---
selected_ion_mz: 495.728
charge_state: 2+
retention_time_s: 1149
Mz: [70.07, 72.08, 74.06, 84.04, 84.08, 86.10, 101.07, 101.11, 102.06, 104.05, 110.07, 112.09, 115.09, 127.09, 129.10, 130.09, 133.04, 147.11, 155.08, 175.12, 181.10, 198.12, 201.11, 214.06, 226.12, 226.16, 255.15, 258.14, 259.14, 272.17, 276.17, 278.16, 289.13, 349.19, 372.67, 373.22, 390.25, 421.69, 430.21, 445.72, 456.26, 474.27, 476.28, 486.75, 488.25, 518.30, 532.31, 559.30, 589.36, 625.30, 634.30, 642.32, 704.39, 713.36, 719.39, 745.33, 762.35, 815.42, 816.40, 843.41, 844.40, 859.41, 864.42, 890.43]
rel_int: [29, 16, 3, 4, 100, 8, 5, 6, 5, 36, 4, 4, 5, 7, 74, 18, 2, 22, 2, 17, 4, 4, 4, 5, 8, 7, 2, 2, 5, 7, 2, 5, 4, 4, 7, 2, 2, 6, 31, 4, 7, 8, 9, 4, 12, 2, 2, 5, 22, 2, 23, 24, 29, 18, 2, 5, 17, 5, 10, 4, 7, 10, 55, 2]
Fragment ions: 175.12 y1 +R | 272.17 y2 +P | 373.22 y3 +T | 474.27 y4 +T | 634.30 y5 +C(+57.02) | 762.35 y6 +Q | 859.41 y7 +P | 430.21 y7^2 | 255.15 y2-17 | 456.26 y4-18 | 745.33 y6-17 | 372.67 y6-18^2 | 421.69 y7-17^2 | 201.11 a2 | 70.07 P immonium | 74.06 T immonium | 84.04 Q-17 immonium | 101.07 Q immonium | 104.05 M immonium | 112.09 R-17 immonium | 133.04 C(cam) immonium
Match: MPQC(+57.02)TTPR
Posterior probability: 0.99
Modifications: carbamidomethylation on C4
Theoretical neutral mass: 989.4423 Da
Neutral mass: 989.441 Da

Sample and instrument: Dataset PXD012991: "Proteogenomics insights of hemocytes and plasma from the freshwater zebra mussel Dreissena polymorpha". The sample was obtained from Dreissena polymorpha. Protein digestion was performed with trypsin. Instrument used: Q Exactive.